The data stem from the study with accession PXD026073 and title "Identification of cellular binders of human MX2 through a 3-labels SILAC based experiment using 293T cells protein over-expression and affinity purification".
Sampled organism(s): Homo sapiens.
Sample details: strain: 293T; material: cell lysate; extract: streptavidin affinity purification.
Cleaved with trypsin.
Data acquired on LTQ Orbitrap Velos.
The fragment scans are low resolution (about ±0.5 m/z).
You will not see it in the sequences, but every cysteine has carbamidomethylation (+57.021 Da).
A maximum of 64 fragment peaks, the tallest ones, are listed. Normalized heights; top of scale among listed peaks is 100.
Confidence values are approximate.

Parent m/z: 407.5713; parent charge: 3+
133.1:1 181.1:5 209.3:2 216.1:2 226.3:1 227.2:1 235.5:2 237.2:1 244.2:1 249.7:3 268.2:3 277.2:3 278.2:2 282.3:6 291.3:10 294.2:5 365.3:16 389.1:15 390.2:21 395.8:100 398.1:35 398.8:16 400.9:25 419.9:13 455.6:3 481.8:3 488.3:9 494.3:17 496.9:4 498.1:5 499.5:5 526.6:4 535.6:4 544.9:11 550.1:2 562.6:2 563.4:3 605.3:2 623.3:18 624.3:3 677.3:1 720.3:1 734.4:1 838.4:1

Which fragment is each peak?
181.1 is y1 +R[Label:13C(6)]; 294.2 is y2 +L; 365.3 is y3 +A; 494.3 is y4 +E; 623.3 is y5 +E; 488.3 is y8(2+) +HSQ; 544.9 is y9(2+) +I; 277.2 is y2-NH3; 419.9 is y7(2+) or b7-H2O(2+); 624.3 is y5 iso1

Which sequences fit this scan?
K[Label:2H(4)]IHSQEEALR[Label:13C(6)]
Estimated probability: 99%

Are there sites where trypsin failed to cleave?
There are none.

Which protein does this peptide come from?
Pyridoxal kinase (PDXK, O00764), residues 161 to 170.